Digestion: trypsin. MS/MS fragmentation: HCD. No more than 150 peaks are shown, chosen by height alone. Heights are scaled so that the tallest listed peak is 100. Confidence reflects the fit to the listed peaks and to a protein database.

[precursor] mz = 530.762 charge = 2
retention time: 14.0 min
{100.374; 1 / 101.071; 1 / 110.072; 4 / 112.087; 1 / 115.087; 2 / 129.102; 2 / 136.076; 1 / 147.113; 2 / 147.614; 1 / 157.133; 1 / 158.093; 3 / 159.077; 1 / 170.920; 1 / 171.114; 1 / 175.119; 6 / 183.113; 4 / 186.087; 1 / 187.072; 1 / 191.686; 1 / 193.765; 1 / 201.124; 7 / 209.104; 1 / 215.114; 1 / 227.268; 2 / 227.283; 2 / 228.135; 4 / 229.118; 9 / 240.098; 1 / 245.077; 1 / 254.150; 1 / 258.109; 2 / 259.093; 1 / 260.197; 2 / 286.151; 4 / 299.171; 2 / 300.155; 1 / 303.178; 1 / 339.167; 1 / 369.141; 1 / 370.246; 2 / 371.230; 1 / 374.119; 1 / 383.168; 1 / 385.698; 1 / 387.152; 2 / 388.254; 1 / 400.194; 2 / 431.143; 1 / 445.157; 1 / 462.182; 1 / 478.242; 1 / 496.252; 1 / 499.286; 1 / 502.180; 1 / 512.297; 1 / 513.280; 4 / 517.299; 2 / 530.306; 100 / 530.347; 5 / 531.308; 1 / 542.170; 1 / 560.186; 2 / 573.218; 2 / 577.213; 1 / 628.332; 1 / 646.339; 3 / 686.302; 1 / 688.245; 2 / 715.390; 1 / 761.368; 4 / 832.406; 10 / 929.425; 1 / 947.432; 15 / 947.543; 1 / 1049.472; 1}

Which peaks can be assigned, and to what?
| m/z | ion |
|---|---|
| 147.113 | y1 +K |
| 260.197 | y2 +I |
| 388.254 | y3 +Q |
| 517.299 | y4 +E |
| 646.339 | y5 +E |
| 761.368 | y6 +D |
| 832.406 | y7 +A |
| 947.432 | y8 +D |
| 229.118 | b2 +ID |
| 300.155 | b3 +A |
| 129.102 | y1-H2O |
| 370.246 | y3-H2O |
| 371.230 | y3-NH3 |
| 499.286 | y4-H2O |
| 628.332 | y5-H2O |
| 929.425 | y8-H2O |
| 201.124 | a2 |
| 159.077 | DA-CO internal |
| 187.072 | DA internal |
| 240.098 | EQ-H2O internal |
| 245.077 | DE internal |
| 258.109 | EQ internal |
| 259.093 | EE internal |
| 369.141 | EEQ-H2O internal |
| 374.119 | DEE internal |
| 387.152 | EEQ internal |
| 431.143 | DADE internal |
| 445.157 | ADEE internal |
| 502.180 | DEEQ internal |
| 101.071 | imm Q |

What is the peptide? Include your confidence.
IDADEEQIK
Assignment confidence: almost certain, 99%

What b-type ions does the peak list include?
b2 and b3.

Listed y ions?
y1, y2, y3, y4, y5, y6, y7 and y8.

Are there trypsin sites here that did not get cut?
None.

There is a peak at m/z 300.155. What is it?
Peak m/z 300.155 -> b3: the first 3 residues (IDA), charge 1+.